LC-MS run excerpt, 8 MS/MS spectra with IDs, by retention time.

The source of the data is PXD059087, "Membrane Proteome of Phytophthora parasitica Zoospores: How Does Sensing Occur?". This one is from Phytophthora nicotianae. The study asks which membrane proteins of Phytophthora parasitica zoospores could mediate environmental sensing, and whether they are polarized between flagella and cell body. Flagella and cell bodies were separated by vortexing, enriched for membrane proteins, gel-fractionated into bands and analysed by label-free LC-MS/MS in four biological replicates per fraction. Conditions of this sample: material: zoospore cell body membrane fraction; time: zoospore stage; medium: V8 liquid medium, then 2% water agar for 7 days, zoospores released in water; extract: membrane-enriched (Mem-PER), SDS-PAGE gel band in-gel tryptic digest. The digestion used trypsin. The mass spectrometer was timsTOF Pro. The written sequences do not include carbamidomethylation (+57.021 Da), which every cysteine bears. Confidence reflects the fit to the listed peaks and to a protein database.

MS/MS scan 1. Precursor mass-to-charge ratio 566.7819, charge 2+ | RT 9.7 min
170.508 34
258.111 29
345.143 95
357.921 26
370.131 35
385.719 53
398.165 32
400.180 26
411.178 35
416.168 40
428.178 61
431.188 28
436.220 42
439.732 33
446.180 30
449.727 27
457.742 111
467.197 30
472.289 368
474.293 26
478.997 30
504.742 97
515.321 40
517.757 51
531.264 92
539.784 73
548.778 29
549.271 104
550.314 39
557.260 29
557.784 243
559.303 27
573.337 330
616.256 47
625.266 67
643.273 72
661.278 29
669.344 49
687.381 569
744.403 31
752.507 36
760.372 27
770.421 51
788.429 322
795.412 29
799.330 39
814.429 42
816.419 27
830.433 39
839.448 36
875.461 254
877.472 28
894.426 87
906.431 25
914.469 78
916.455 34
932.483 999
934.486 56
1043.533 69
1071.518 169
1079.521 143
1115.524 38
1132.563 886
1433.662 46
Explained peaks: 258.111 (b(3)); 345.143 (b(4)); 428.178 (b(5)-H2O); 457.742 (y(9)-H2O^2); 472.289 (y(4)); 531.264 (y(10)^2); 557.784 (p-H2O^2); 573.337 (y(5)); 643.273 (b(7)-H2O); 661.278 (b(7)); 687.381 (y(6)); 770.421 (y(7)-H2O); 788.429 (y(7)); 875.461 (y(8)); 914.469 (y(9)-H2O); 932.483 (y(9)); 1132.563 (p)
Top hit: AEGSTNTPSLR (prob. 0.99)
PTMs: none | Monoisotopic mass: 1131.5520 Da | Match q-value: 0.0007

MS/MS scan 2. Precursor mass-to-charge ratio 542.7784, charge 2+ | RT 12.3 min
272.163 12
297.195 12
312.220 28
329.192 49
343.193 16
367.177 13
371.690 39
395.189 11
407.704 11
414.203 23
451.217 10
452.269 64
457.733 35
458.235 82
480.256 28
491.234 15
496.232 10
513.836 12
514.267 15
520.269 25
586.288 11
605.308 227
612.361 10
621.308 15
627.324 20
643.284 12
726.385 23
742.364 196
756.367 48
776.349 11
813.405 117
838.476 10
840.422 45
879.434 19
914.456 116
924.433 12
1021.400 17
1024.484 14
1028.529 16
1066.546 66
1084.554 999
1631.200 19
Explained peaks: 272.163 (b(3)); 329.192 (y(3)); 343.193 (b(4)); 371.690 (y(6)^2); 457.733 (y(8)^2); 458.235 (y(4)); 480.256 (b(5)); 514.267 (y(9)^2); 605.308 (y(5)); 627.324 (b(6)); 742.364 (y(6)); 756.367 (b(7)); 813.405 (y(7)); 914.456 (y(8)); 1084.554 (p)
Top hit: GITAHFEPGR (prob. 0.99)
PTMs: none | Monoisotopic mass: 1083.5461 Da | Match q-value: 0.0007

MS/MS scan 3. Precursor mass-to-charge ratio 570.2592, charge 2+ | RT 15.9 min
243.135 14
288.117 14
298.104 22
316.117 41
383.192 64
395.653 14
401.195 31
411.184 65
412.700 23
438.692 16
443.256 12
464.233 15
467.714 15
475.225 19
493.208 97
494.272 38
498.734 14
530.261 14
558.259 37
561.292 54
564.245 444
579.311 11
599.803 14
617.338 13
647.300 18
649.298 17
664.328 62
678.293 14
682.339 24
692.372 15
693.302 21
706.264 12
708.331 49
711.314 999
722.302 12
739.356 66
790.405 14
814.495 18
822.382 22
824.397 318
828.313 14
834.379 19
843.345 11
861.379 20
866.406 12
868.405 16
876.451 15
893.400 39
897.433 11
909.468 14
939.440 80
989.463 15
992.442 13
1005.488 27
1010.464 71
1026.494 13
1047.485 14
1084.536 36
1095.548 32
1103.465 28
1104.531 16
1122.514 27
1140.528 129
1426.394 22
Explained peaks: 243.135 (EI internal); 288.117 (a(3)); 298.104 (b(3)-H2O); 316.117 (b(3)); 411.184 (b(4)-H2O); 412.700 (y(7)^2); 493.208 (y(4)); 558.259 (b(5)-H2O); 564.245 (y(5)); 647.300 (b(6)); 693.302 (y(6)-H2O); 711.314 (y(6)); 824.397 (y(7)); 992.442 (y(9)-H2O); 1010.464 (y(9))
Top hit: EGEIFACDAK (prob. 0.99)
PTMs: only the fixed ones | Monoisotopic mass: 1138.4965 Da | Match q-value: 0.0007

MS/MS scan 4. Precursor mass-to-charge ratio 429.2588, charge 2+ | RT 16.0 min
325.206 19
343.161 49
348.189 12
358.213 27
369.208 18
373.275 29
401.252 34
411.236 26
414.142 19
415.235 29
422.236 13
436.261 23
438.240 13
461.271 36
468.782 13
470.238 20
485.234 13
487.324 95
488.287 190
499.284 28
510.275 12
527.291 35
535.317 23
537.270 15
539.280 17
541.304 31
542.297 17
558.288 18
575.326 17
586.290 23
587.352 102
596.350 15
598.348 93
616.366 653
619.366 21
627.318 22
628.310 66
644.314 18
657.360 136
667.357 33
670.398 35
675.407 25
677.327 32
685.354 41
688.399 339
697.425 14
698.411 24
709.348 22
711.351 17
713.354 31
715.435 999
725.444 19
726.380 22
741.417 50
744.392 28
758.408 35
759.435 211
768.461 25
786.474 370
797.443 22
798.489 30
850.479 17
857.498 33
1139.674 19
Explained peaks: 343.161 (VEN internal); 485.234 (b(5)); 487.324 (y(4)); 616.366 (y(5)); 697.425 (y(6)-H2O); 698.411 (y(6)-NH3); 715.435 (y(6)); 768.461 (y(7)-H2O); 786.474 (y(7))
Top hit: AAVENIIK (prob. 0.99)
PTMs: none | Monoisotopic mass: 856.5018 Da | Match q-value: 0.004

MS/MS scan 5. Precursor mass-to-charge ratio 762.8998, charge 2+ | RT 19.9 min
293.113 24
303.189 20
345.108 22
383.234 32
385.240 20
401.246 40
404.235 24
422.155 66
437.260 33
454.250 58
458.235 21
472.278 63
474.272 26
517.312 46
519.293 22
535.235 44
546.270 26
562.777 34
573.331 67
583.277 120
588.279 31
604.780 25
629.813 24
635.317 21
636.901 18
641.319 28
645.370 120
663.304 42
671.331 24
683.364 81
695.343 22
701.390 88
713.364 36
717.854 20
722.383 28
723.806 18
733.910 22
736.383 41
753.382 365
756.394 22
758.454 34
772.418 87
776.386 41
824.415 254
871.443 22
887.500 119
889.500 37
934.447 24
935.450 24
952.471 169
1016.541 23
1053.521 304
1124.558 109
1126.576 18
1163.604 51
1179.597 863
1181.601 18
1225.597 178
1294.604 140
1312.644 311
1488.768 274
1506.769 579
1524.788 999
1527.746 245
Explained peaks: 383.234 (b(4)-H2O); 401.246 (b(4)); 472.278 (b(5)); 562.777 (y(11)^2); 573.331 (b(6)); 583.277 (y(5)); 683.364 (b(7)-H2O); 701.390 (b(7)); 713.364 (y(14)^2); 753.382 (y(7)); 772.418 (b(8)); 824.415 (y(8)); 934.447 (y(9)-H2O); 935.450 (y(9)-NH3); 952.471 (y(9)); 1053.521 (y(10)); 1124.558 (y(11)); 1225.597 (y(12)); 1294.604 (y(13)-H2O); 1312.644 (y(13)); 1524.788 (p)
Top hit: VLSTATQAGLESYGK (prob. 0.99)
PTMs: none | Monoisotopic mass: 1523.7831 Da | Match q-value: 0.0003

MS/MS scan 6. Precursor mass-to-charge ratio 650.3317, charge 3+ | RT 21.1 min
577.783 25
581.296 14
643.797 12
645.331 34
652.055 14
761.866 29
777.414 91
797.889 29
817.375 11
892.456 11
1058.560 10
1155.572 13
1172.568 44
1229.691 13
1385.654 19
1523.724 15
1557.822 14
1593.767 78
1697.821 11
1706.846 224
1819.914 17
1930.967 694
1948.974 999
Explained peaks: 577.783 (b(10)-H2O^2); 581.296 (y(5)); 643.797 (y(11)^2); 761.866 (y(13)^2); 777.414 (y(7)); 892.456 (y(8)); 1172.568 (b(10)); 1385.654 (y(12)); 1593.767 (y(14)); 1697.821 (b(15)-H2O); 1706.846 (y(15)); 1819.914 (y(16)); 1948.974 (p)
Top hit: EILAHVHEQDPVFAESK (prob. 0.99)
PTMs: none | Monoisotopic mass: 1947.9690 Da | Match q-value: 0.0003

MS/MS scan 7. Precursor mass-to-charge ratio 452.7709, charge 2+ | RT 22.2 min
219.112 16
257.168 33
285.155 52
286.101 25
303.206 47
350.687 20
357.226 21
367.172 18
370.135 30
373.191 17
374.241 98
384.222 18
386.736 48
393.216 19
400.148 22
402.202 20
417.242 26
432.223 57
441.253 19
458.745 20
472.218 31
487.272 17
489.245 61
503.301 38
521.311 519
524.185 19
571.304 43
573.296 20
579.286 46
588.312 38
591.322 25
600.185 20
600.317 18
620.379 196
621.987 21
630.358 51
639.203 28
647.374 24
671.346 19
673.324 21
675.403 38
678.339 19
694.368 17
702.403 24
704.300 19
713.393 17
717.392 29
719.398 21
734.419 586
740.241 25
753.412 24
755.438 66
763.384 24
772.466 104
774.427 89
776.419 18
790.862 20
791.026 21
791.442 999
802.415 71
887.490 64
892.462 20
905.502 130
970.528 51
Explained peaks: 219.112 (FA internal); 285.155 (b(3)); 303.206 (y(3)); 374.241 (y(4)); 384.222 (b(4)); 432.223 (NVFA internal); 521.311 (y(5)); 620.379 (y(6)); 717.392 (y(7)-NH3); 734.419 (y(7)); 774.427 (y(8)-NH3); 791.442 (y(8))
Top hit: LGNVFAVGK (prob. 0.99)
PTMs: none | Monoisotopic mass: 903.5178 Da | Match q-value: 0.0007

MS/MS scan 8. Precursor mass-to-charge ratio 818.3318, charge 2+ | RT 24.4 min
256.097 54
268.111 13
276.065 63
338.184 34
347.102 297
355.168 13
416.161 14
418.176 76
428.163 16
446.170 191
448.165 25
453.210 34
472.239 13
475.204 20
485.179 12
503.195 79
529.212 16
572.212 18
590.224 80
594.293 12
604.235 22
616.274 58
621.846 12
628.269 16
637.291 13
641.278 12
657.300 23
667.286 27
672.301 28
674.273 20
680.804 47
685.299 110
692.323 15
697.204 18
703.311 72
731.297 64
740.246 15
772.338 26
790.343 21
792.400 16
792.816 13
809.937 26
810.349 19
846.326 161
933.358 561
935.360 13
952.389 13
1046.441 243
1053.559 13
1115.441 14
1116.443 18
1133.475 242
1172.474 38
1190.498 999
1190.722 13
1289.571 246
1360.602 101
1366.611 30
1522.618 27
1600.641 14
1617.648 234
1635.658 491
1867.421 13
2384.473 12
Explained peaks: 276.065 (b(2)); 338.184 (y(2)); 347.102 (b(3)); 418.176 (a(4)); 428.163 (b(4)-H2O); 446.170 (b(4)); 453.210 (y(3)); 485.179 (b(5)-H2O); 503.195 (b(5)); 572.212 (b(6)-H2O); 590.224 (b(6)); 616.274 (y(4)); 680.804 (y(12)^2); 685.299 (b(7)-H2O); 703.311 (b(7)); 731.297 (y(5)); 790.343 (b(8)); 846.326 (y(6)); 933.358 (y(7)); 1046.441 (y(8)); 1116.443 (y(9)-NH3); 1133.475 (y(9)); 1190.498 (y(10)); 1289.571 (y(11)); 1360.602 (y(12)); 1635.658 (p)
Top hit: DCAVGSLSDDYDYR (prob. 0.99)
PTMs: only the fixed ones | Monoisotopic mass: 1634.6519 Da | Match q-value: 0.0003